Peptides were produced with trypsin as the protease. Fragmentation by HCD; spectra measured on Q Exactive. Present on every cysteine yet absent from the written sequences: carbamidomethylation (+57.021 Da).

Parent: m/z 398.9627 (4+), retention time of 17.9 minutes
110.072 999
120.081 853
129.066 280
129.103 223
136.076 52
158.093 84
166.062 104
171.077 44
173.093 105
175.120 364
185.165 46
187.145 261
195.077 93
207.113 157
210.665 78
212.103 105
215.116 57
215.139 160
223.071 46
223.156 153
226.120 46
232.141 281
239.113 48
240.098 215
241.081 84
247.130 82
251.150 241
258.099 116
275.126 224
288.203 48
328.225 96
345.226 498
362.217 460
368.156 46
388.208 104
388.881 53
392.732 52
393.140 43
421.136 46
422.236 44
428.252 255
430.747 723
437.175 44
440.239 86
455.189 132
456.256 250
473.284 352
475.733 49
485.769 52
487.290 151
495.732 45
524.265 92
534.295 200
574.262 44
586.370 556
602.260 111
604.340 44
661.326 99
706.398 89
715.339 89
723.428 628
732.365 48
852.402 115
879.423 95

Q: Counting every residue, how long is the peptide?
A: 13 residues long.

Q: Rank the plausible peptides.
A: QQESFIHHIQIGR
How sure: 0.99

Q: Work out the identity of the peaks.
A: imm. H at 110.072 | imm. F at 120.081 | y1-NH3 at 158.093 | y1 at 175.120 | y2-NH3 at 215.116 | internal IH-CO at 223.156 | y2 at 232.141 | b2-H2O at 239.113 | b2-NH3 at 240.098 | internal HH-CO at 247.130 | internal IH at 251.150 | internal HH at 275.126 | y3 at 345.226 | y6^2 at 362.217 | b3-H2O at 368.156 | internal IHH at 388.208 | y7-NH3^2 at 422.236 | y7^2 at 430.747 | b4-H2O at 455.189 | y4-NH3 at 456.256 | y4 at 473.284 | y8^2 at 487.290 | b8-NH3^2 at 495.732 | y5 at 586.370 | b5-H2O at 602.260 | y10^2 at 604.340 | y6-NH3 at 706.398 | b6-H2O at 715.339 | y6 at 723.428 | b7-H2O at 852.402